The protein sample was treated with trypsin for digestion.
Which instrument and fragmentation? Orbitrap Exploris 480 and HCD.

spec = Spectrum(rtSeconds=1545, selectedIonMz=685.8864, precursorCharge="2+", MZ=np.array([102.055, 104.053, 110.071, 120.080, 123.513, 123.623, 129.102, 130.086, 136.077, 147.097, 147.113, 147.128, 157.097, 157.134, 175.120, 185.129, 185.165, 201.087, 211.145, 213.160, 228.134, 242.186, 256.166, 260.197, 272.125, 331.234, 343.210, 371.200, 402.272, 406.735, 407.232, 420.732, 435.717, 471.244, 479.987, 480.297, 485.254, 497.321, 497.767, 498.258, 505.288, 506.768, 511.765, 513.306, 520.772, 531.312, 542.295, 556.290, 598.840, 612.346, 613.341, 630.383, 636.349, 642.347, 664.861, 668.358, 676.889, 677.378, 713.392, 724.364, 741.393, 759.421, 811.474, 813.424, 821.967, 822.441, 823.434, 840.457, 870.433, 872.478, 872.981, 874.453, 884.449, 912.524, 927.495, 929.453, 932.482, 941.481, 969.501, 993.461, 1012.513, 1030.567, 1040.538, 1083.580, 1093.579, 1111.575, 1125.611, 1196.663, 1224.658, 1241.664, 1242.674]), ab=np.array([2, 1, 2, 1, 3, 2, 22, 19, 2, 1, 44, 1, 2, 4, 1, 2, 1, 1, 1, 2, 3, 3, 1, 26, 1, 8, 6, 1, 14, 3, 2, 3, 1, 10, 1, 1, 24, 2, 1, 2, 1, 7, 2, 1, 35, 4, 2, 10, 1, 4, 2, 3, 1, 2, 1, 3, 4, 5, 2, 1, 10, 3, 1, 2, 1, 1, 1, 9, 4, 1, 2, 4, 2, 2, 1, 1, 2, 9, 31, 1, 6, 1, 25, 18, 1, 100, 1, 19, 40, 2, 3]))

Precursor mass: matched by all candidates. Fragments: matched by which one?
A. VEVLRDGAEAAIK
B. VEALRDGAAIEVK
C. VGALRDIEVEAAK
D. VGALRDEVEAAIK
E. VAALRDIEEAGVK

Best fit: D
Matched b and y ion counts: 15 for A, 7 for B, 10 for C, 24 for D and 4 for E.

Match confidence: firm, 99%
Assignments:
b11: 1111.575
y1: 147.113
b12: 1224.658
b10++: 520.772
b9: 969.501
y2: 260.197
b10: 1040.538
b9++: 485.254
a2: 129.102
y11-H2O: 1196.663
y1-NH3: 130.086
a11: 1083.580
y4: 402.272
b11++: 556.290
b7: 741.393
b8: 840.457
y3: 331.234
parent-NH3++: 677.378
b6: 612.346
y5: 531.312
int AL-CO: 157.134
y8: 874.453
b8++: 420.732
y2-H2O: 242.186
b3: 228.134
y7: 759.421
y6: 630.383
b5: 497.321
int AL: 185.129
immonium E: 102.055
b10-H2O++: 511.765
b2: 157.097
a7: 713.392
y12++: 636.349
int AAI: 256.166
b7++: 371.200
int EA: 201.087
y11-H2O++: 598.840
int EAA: 272.125
b5-NH3: 480.297
b8-H2O: 822.441
b8-NH3: 823.434
y5-H2O: 513.306
b7-NH3: 724.364